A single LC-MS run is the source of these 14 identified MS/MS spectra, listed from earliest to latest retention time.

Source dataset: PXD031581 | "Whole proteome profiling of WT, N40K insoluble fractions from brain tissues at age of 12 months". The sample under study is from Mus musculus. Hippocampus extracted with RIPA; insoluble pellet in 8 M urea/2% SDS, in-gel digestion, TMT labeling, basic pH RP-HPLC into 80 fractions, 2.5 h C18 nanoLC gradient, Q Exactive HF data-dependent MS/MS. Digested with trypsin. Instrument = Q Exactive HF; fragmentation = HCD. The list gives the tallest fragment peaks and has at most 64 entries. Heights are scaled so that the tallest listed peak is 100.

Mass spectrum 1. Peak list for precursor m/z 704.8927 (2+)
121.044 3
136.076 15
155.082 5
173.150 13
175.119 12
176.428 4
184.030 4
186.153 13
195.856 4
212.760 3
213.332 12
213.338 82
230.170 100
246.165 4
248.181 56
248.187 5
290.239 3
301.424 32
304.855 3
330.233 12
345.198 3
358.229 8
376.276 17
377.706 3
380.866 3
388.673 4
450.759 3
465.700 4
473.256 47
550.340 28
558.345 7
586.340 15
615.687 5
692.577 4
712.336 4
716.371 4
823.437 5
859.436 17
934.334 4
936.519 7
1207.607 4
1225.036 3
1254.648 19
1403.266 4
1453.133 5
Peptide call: [TMT6plex]-QDLSADSSK[TMT6plex] (prob. 90%)
Peak assignments: y1 = 376.276 | y3 = 550.340 | y6 = 823.437 | y7 = 936.519 | b1 = 358.229 | b2 = 473.256 | b3 = 586.340 | b6 = 859.436 | a1 = 330.233 | a3 = 558.345 | intact tag = 230.170

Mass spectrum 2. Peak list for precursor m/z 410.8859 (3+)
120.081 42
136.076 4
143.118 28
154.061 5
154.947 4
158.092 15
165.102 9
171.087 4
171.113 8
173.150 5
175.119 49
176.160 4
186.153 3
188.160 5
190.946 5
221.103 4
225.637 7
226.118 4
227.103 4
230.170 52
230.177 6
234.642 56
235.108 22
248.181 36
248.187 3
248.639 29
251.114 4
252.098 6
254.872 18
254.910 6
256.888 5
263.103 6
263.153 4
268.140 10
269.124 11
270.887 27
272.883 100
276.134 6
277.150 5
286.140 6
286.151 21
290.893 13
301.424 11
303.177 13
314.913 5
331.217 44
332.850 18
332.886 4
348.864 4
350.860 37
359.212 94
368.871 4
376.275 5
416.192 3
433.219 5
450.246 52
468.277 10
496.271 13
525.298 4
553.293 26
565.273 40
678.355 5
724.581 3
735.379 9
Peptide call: [TMT6plex]-EHGLDFQR (prob. 99%)
Peak assignments: y1 = 175.119 | y2 = 303.177 | y3 = 450.246 | y4 = 565.273 | y5 = 678.355 | y6 = 735.379 | b1 = 359.212 | b2 = 496.271 | b2^2+ = 248.639 | b3 = 553.293 | b3^2+ = 277.150 | y1-NH3 = 158.092 | y2-NH3 = 286.151 | y3-NH3 = 433.219 | a1 = 331.217 | a2 = 468.277 | a3 = 525.298 | GL-CO internal = 143.118 | GL internal = 171.113 | DF-CO internal = 235.108 | DF internal = 263.103 | FQ internal = 276.134 | GLD internal = 286.140 | F immonium = 120.081 | intact tag = 230.170

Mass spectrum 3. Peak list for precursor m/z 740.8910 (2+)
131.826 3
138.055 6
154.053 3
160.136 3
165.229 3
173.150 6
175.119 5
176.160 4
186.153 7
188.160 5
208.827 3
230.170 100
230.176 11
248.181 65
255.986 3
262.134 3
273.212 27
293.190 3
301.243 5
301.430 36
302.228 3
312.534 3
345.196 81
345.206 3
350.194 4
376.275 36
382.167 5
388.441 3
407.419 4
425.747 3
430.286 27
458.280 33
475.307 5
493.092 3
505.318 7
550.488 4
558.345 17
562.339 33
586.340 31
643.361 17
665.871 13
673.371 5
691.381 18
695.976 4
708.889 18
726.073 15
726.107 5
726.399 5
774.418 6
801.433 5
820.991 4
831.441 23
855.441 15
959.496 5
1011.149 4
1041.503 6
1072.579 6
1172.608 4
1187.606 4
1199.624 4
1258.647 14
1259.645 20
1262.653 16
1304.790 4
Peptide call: [TMT6plex]-DLQGM[Oxidation]EGEK[TMT6plex] (prob. 99%)
Peak assignments: y1 = 376.275 | y2 = 505.318 | y3 = 562.339 | y4 = 691.381 | b1 = 345.196 | b2 = 458.280 | b3 = 586.340 | b4 = 643.361 | y4-H2O = 673.371 | y5-CH4SO = 774.418 | y6-CH4SO = 831.441 | y7-CH4SO = 959.496 | y8-CH4SO = 1072.579 | b5-CH4SO = 726.399 | b6-CH4SO = 855.441 | b8-CH4SO = 1041.503 | a2 = 430.286 | a3 = 558.345 | prec-CH4SO^2+ = 708.889 | intact tag = 230.170

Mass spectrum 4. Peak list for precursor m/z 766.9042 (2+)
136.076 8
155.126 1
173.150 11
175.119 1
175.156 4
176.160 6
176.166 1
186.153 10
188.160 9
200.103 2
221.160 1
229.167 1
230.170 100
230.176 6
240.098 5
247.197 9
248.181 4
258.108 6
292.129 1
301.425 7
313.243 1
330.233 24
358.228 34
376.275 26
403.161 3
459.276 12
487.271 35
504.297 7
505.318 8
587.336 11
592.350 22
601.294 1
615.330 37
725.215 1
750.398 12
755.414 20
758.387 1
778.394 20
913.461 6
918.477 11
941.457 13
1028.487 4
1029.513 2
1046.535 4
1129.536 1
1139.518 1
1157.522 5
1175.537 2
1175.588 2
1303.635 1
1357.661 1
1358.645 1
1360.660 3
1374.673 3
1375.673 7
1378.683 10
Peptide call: [TMT6plex]-QEQYYSEK[TMT6plex] (prob. 99%)
Peak assignments: y1 = 376.275 | y2 = 505.318 | y3 = 592.350 | y4 = 755.414 | y5 = 918.477 | y6 = 1046.535 | y7 = 1175.588 | b1 = 358.228 | b2 = 487.271 | b3 = 615.330 | b4 = 778.394 | b5 = 941.457 | b6 = 1028.487 | b7 = 1157.522 | y6-NH3 = 1029.513 | b7-H2O = 1139.518 | a1 = 330.233 | a2 = 459.276 | a3 = 587.336 | a4 = 750.398 | a5 = 913.461 | a7 = 1129.536 | prec-NH3^2+ = 758.387 | EQ-H2O internal = 240.098 | EQ internal = 258.108 | QY internal = 292.129 | Y immonium = 136.076 | intact tag = 230.170

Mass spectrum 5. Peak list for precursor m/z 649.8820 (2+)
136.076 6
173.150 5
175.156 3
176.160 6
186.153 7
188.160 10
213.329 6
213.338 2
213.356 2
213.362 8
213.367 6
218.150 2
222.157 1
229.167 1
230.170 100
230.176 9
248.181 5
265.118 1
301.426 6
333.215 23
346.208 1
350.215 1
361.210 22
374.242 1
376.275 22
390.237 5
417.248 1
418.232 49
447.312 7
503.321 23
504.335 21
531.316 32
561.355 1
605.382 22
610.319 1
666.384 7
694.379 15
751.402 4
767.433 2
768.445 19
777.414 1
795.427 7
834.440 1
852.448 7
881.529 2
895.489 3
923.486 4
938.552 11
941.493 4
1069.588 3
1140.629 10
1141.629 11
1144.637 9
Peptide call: [TMT6plex]-MGIYTGAK[TMT6plex] (prob. 99%)
Peak assignments: y1 = 376.275 | y2 = 447.312 | y3 = 504.335 | y4 = 605.382 | y5 = 768.445 | y6 = 881.529 | y7 = 938.552 | b1 = 361.210 | b2 = 418.232 | b3 = 531.316 | b4 = 694.379 | b5 = 795.427 | b6 = 852.448 | b7 = 923.486 | b5-H2O = 777.414 | b6-H2O = 834.440 | a1 = 333.215 | a2 = 390.237 | a3 = 503.321 | a4 = 666.384 | a5 = 767.433 | a7 = 895.489 | YT internal = 265.118 | Y immonium = 136.076 | intact tag = 230.170

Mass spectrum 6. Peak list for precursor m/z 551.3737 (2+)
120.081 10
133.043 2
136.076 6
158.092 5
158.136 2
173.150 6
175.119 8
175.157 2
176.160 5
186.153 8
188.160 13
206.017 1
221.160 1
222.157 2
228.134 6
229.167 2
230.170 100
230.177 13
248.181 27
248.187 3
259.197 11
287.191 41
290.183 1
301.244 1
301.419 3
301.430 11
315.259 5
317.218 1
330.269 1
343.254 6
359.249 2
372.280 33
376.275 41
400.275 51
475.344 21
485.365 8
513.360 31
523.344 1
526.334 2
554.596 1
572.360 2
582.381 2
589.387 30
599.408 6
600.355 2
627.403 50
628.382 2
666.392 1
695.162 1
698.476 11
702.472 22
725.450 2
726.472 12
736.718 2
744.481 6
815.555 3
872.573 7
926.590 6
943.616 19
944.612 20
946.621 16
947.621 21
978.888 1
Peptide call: [TMT6plex]-GIIGGVK[TMT6plex] (prob. 90%)
Peak assignments: y1 = 376.275 | y2 = 475.344 | y4 = 589.387 | y5 = 702.472 | y6 = 815.555 | b1 = 287.191 | b2 = 400.275 | b3 = 513.360 | b5 = 627.403 | b6 = 726.472 | y1-NH3 = 359.249 | y4-NH3 = 572.360 | a1 = 259.197 | a2 = 372.280 | a3 = 485.365 | a5 = 599.408 | a6 = 698.476 | IGG internal = 228.134 | intact tag = 230.170

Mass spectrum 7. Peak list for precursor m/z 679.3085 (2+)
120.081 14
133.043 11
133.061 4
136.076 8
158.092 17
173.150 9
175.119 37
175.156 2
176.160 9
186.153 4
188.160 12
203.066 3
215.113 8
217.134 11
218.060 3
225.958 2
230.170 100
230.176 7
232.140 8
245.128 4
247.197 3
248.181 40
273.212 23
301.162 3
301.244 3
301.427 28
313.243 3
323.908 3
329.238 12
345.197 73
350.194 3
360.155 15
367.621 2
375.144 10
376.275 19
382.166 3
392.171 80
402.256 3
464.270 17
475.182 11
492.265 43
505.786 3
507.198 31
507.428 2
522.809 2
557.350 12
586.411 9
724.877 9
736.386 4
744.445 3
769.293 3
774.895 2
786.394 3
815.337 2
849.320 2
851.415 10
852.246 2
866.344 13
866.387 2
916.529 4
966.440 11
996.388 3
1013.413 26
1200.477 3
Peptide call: [TMT6plex]-DFPFDDC[Carbamidomethyl]GR (prob. 99%)
Peak assignments: y1 = 175.119 | y2 = 232.140 | y3 = 392.171 | y4 = 507.198 | y6 = 769.293 | y7 = 866.344 | y8 = 1013.413 | b1 = 345.197 | b2 = 492.265 | b4 = 736.386 | b5 = 851.415 | b6 = 966.440 | y1-NH3 = 158.092 | y2-NH3 = 215.113 | y3-NH3 = 375.144 | y7-NH3 = 849.320 | y8-NH3 = 996.388 | a2 = 464.270 | FP-CO internal = 217.134 | C[Carbamidomethyl]G internal = 218.060 | FP internal = 245.128 | PFD internal = 360.155 | PFDD internal = 475.182 | F immonium = 120.081 | C(cam) immonium = 133.043 | intact tag = 230.170

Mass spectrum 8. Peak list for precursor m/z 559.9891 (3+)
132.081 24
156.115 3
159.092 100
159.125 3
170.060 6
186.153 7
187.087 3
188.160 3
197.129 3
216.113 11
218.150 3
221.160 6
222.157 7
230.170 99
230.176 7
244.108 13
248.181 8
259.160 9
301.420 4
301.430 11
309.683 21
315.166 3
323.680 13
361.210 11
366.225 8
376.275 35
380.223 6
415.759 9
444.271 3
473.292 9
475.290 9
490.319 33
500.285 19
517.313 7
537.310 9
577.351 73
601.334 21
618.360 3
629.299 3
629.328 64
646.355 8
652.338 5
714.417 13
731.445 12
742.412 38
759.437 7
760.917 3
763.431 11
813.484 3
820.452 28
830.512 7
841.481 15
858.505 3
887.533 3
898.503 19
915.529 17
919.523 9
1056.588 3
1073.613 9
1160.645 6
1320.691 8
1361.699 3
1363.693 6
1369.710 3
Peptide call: [TMT6plex]-MREIVGWSNK[TMT6plex] (prob. 99%)
Peak assignments: y1 = 376.275 | y2 = 490.319 | y3 = 577.351 | y4 = 763.431 | y5 = 820.452 | y6 = 919.523 | b1 = 361.210 | b2 = 517.313 | b2^2+ = 259.160 | b3 = 646.355 | b3^2+ = 323.680 | b4 = 759.437 | b4^2+ = 380.223 | b5 = 858.505 | b6 = 915.529 | y2-NH3 = 473.292 | b2-NH3 = 500.285 | b3-NH3 = 629.328 | b3-NH3^2+ = 315.166 | b4-NH3 = 742.412 | b5-NH3 = 841.481 | b6-NH3 = 898.503 | a3 = 618.360 | a4 = 731.445 | a5 = 830.512 | a6 = 887.533 | GW-CO internal = 216.113 | GW internal = 244.108 | W immonium = 159.092 | intact tag = 230.170

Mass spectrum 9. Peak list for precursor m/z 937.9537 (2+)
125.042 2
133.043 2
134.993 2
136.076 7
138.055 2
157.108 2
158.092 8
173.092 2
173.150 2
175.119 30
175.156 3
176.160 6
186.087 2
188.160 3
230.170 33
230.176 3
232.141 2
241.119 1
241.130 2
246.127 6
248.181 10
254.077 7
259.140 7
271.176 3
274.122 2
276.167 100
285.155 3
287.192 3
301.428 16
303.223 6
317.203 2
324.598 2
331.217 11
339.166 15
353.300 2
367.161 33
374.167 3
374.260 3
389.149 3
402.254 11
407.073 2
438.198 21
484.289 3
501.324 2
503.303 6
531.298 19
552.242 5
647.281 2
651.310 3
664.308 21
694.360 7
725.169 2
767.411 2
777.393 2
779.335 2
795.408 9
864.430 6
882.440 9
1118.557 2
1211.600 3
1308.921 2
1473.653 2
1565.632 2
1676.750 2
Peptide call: [TMT6plex]-TAEYTSITDC[Carbamidomethyl]IDTR (prob. 99%)
Peak assignments: y1 = 175.119 | y2 = 276.167 | y5 = 664.308 | y6 = 779.335 | y12 = 1473.653 | b1 = 331.217 | b2 = 402.254 | b3 = 531.298 | b4 = 694.360 | b5 = 795.408 | b6 = 882.440 | b9 = 1211.600 | y1-H2O = 157.108 | y1-NH3 = 158.092 | y2-NH3 = 259.140 | y3-NH3 = 374.167 | y5-NH3 = 647.281 | b5-H2O = 777.393 | b6-H2O = 864.430 | a1 = 303.223 | a2 = 374.260 | a3 = 503.303 | a5 = 767.411 | C[Carbamidomethyl]I-CO internal = 246.127 | C[Carbamidomethyl]I internal = 274.122 | DC[Carbamidomethyl]I internal = 389.149 | C(cam) immonium = 133.043 | Y immonium = 136.076 | intact tag = 230.170

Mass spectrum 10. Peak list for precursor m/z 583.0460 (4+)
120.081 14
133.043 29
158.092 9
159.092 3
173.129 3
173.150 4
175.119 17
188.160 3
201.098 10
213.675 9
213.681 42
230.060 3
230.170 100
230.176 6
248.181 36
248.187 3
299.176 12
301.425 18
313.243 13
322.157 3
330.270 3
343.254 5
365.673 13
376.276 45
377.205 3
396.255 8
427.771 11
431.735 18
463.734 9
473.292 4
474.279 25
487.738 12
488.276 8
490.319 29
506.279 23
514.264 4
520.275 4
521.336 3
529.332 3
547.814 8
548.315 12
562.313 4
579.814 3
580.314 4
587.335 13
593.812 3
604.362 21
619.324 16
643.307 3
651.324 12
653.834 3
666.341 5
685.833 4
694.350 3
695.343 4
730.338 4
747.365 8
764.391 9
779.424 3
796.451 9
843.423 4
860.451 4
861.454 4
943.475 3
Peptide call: [TMT6plex]-M[Oxidation]HESLM[Oxidation]LFDSIC[Carbamidomethyl]NNK[TMT6plex] (prob. 90%)
Peak assignments: y1 = 376.276 | y2 = 490.319 | y3 = 604.362 | y4 = 764.391 | b1 = 377.205 | b2 = 514.264 | b3 = 643.307 | b3^2+ = 322.157 | b4 = 730.338 | b4^2+ = 365.673 | b5 = 843.423 | y2-NH3 = 473.292 | y3-NH3 = 587.335 | y4-NH3 = 747.365 | y5-NH3 = 860.451 | b4-CH4SO = 666.341 | b5-CH4SO = 779.424 | F immonium = 120.081 | C(cam) immonium = 133.043 | intact tag = 230.170 | y5-NH3 isotope = 861.454

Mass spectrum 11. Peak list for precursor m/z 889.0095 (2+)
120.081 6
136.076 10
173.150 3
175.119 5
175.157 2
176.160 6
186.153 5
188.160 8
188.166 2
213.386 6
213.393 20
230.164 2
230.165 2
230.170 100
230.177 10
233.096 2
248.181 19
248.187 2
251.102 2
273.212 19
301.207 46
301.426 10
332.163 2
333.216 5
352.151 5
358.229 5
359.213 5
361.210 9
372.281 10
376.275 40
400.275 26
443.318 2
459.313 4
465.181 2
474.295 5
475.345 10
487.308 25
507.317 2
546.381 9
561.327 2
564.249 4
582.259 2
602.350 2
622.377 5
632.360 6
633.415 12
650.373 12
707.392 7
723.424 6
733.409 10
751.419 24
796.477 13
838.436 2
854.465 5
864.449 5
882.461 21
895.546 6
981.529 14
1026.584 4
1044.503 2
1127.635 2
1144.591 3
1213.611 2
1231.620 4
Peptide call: [TMT6plex]-AVSYTMVYSAVK[TMT6plex] (prob. 90%)
Peak assignments: y1 = 376.275 | y2 = 475.345 | y3 = 546.381 | y4 = 633.415 | y5 = 796.477 | y6 = 895.546 | y7 = 1026.584 | y8 = 1127.635 | b1 = 301.207 | b2 = 400.275 | b3 = 487.308 | b4 = 650.373 | b5 = 751.419 | b6 = 882.461 | b7 = 981.529 | b8 = 1144.591 | b9 = 1231.620 | b4-H2O = 632.360 | b5-H2O = 733.409 | b6-H2O = 864.449 | b9-H2O = 1213.611 | a1 = 273.212 | a2 = 372.281 | a3 = 459.313 | a4 = 622.377 | a5 = 723.424 | a6 = 854.465 | TM internal = 233.096 | SY internal = 251.102 | TMV internal = 332.163 | SYT internal = 352.151 | Y immonium = 136.076 | intact tag = 230.170

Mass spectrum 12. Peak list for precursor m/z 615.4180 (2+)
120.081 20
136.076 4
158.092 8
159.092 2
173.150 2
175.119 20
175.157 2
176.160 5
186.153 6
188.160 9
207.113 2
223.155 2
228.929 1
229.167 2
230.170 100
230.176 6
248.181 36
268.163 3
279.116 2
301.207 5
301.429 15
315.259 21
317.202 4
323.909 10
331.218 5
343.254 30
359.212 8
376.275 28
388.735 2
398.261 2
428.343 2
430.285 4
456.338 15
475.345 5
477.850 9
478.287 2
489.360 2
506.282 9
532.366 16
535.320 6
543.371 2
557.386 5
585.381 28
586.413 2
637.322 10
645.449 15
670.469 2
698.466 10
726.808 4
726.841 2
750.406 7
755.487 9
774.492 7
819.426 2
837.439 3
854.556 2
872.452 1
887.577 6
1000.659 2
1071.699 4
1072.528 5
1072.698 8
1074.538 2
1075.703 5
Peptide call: [TMT6plex]-LLELGVK[TMT6plex] (prob. 90%)
Peak assignments: y1 = 376.275 | y2 = 475.345 | y3 = 532.366 | y4 = 645.449 | y5 = 774.492 | y6 = 887.577 | b1 = 343.254 | b2 = 456.338 | b3 = 585.381 | b4 = 698.466 | b5 = 755.487 | b6 = 854.556 | a1 = 315.259 | a2 = 428.343 | a3 = 557.386 | a4 = 670.469 | intact tag = 230.170

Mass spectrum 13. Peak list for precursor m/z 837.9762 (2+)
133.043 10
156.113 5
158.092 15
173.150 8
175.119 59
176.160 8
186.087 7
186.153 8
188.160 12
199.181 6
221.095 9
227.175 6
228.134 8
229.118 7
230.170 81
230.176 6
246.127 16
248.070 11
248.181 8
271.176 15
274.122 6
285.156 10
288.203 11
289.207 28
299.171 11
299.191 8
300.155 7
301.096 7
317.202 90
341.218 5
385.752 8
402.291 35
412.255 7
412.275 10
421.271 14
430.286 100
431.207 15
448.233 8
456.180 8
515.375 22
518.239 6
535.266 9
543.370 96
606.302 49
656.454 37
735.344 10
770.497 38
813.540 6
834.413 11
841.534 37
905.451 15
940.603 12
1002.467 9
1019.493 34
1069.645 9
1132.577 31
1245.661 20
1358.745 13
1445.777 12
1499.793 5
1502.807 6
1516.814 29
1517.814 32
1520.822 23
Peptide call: [TMT6plex]-SLLINAVEASC[Carbamidomethyl]IR (prob. 99%)
Peak assignments: y1 = 175.119 | y2 = 288.203 | y3 = 448.233 | y4 = 535.266 | y5 = 606.302 | y6 = 735.344 | y7 = 834.413 | y8 = 905.451 | y9 = 1019.493 | y10 = 1132.577 | y11 = 1245.661 | y12 = 1358.745 | b1 = 317.202 | b2 = 430.286 | b3 = 543.370 | b4 = 656.454 | b5 = 770.497 | b6 = 841.534 | b7 = 940.603 | b8 = 1069.645 | y1-NH3 = 158.092 | y2-NH3 = 271.176 | y3-NH3 = 431.207 | y4-NH3 = 518.239 | y9-NH3 = 1002.467 | b2-H2O = 412.275 | a1 = 289.207 | a2 = 402.291 | a3 = 515.375 | a6 = 813.540 | NA internal = 186.087 | LL-CO internal = 199.181 | LL internal = 227.175 | IN internal = 228.134 | VE internal = 229.118 | C[Carbamidomethyl]I-CO internal = 246.127 | SC[Carbamidomethyl] internal = 248.070 | C[Carbamidomethyl]I internal = 274.122 | NAV internal = 285.156 | INA internal = 299.171 | AVE internal = 300.155 | LIN internal = 341.218 | LINA internal = 412.255 | C(cam) immonium = 133.043 | intact tag = 230.170

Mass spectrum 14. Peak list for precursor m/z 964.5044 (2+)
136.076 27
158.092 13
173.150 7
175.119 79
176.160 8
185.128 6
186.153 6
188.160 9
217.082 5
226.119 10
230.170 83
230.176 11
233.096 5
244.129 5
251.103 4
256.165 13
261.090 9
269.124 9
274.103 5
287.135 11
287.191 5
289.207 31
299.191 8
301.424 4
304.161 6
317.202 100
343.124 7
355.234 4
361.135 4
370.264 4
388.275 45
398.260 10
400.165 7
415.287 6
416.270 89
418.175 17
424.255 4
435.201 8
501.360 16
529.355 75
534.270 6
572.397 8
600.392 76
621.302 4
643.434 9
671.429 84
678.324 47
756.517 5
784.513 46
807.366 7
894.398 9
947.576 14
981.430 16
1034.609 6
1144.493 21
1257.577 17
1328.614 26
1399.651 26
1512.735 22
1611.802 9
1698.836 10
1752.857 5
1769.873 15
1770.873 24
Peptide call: [TMT6plex]-SVLAALYSSEGSVMER (prob. 99%)
Peak assignments: y1 = 175.119 | y2 = 304.161 | y3 = 435.201 | y4 = 534.270 | y5 = 621.302 | y6 = 678.324 | y7 = 807.366 | y8 = 894.398 | y9 = 981.430 | y10 = 1144.493 | y11 = 1257.577 | y12 = 1328.614 | y13 = 1399.651 | y14 = 1512.735 | y15 = 1611.802 | b1 = 317.202 | b2 = 416.270 | b3 = 529.355 | b4 = 600.392 | b5 = 671.429 | b6 = 784.513 | b7 = 947.576 | b8 = 1034.609 | y1-NH3 = 158.092 | y2-NH3 = 287.135 | y3-NH3 = 418.175 | b2-H2O = 398.260 | a1 = 289.207 | a2 = 388.275 | a3 = 501.360 | a4 = 572.397 | a5 = 643.434 | a6 = 756.517 | LA internal = 185.128 | SE internal = 217.082 | GSV-H2O internal = 226.119 | ME-CO internal = 233.096 | GSV internal = 244.129 | YS internal = 251.103 | LAA internal = 256.165 | ME internal = 261.090 | SEG internal = 274.103 | VLAA internal = 355.234 | SSEG internal = 361.135 | Y immonium = 136.076 | intact tag = 230.170